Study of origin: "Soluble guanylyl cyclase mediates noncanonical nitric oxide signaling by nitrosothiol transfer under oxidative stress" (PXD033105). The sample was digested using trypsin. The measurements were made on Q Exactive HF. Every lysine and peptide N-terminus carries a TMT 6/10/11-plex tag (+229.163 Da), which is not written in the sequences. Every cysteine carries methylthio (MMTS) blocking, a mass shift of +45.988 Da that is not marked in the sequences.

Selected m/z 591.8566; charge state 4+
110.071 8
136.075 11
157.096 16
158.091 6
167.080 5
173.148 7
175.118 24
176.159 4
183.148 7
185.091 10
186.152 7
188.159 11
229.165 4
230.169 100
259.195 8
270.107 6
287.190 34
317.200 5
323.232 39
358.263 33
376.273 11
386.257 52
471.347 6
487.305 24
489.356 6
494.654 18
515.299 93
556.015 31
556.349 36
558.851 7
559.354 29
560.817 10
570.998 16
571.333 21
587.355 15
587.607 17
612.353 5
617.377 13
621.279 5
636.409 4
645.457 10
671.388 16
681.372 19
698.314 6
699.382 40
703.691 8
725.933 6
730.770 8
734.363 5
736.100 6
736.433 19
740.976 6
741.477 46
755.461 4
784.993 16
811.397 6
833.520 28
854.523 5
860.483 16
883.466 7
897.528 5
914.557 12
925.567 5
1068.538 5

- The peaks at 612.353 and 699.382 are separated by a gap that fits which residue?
  The gap amounts to 87.029; the matching residue is serine (S) at residue mass 87.032.

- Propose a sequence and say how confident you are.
  GVEPSPSPIKPGDIKR
Est. probability: 99%

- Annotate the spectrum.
  230.169	cleaved tag
515.299	b3+
386.257	b2+
741.477	y9++
699.382	b5+
323.232	y3++
556.349	y11+++ 13C
287.190	b1+
358.263	a2+
556.015	y11+++
833.520	y11++
175.118	y1+
487.305	a3+
681.372	b5-H2O+
494.654	y9+++
587.607	p-H2O++++ 13C
157.096	int. PS-CO
860.483	b13++
671.388	a5+
784.993	y10++
587.355	p-H2O++++
617.377	y13+++
914.557	y6+
185.091	int. PS
645.457	y3+
730.770	b15+++
259.195	a1+
883.466	b7+
158.091	y1-NH3+
270.107	int. PGD
725.933	b10++
471.347	int. IK
612.353	b4+
167.080	int. PS-H2O
925.567	y13++
897.528	y6-NH3+
636.409	y7++

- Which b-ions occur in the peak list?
  b1, b2, b3, b4, b5, b7, b10, b13 and b15.

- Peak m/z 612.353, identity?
  Peak m/z 612.353 -> b4+: the first 4 residues (GVEP), charge 1+.

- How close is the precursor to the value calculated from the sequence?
  The computed m/z is 591.8609; the error is therefore -7.3 ppm.

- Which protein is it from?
  Ubiquitin recognition factor in ER-associated degradation protein 1 (Ufd1, P70362, Mus musculus), residues 241 to 256; the same sequence is also encoded elsewhere (other genes: 1).